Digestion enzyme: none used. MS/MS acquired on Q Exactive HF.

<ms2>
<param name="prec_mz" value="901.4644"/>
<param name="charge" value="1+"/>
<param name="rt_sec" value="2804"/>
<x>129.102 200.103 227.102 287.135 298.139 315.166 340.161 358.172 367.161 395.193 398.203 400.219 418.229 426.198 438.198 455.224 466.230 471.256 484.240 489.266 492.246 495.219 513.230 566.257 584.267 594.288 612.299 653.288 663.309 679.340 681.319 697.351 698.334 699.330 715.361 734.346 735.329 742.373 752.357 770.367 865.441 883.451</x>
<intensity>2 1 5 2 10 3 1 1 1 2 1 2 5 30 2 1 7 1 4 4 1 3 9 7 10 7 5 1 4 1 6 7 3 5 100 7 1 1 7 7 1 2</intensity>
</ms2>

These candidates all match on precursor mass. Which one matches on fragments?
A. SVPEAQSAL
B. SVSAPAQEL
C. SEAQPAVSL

A (SVPEAQSAL).

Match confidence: firm
Fragment assignments: y4 at 418.229 | y5 at 489.266 | y7 at 715.361 | b5 at 484.240 | b6 at 612.299 | b7 at 699.330 | b8 at 770.367 | y4-H2O at 400.219 | y5-H2O at 471.256 | y7-H2O at 697.351 | y7-NH3 at 698.334 | b4-H2O at 395.193 | b5-H2O at 466.230 | b6-H2O at 594.288 | b7-H2O at 681.319 | b8-H2O at 752.357 | a8 at 742.373 | precursor-H2O at 883.451 | int(AQ) at 200.103 | int(PE) at 227.102 | int(AQS) at 287.135 | int(PEA) at 298.139 | int(AQSA) at 358.172 | int(PEAQ) at 426.198 | int(PEAQS) at 513.230 | int(PEAQSA) at 584.267